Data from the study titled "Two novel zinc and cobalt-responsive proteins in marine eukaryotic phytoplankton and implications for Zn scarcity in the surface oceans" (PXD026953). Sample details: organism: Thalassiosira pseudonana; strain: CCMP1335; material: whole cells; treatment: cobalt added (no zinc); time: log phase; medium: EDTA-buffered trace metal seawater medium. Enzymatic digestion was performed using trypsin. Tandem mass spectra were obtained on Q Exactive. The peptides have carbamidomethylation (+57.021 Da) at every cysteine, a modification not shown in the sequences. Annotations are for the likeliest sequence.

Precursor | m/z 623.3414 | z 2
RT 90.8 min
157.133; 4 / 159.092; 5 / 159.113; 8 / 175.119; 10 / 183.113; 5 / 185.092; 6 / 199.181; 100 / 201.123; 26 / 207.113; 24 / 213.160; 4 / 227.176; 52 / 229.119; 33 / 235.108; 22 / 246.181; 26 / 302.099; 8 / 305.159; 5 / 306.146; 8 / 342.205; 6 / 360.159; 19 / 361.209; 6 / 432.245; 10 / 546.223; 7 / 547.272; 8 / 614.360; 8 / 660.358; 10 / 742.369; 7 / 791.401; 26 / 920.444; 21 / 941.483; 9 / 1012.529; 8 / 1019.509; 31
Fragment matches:
y2	246.181
y3	361.209
y4	432.245
y5	547.272
y6	660.358
y7	791.401
y8	920.444
y9	1019.509
b2	227.176
a2	199.181
int(VE-CO)	201.123
int(IV)	213.160
int(VE)	229.119
int(DAD)	302.099
int(IVE)	342.205
int(VEM)	360.159
Matches:
1) LIVEMIDADVK | confident
Chemical formula: C55H96N12O18S
Bond coverage: 8 of 10
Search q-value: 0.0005
Source protein: Ca2+-dependent membrane-binding protein annexin (THAPSDRAFT_268316, B8BV10)
Neutral mass: 1244.668 Da
Order not shown by the fragments: V10-K11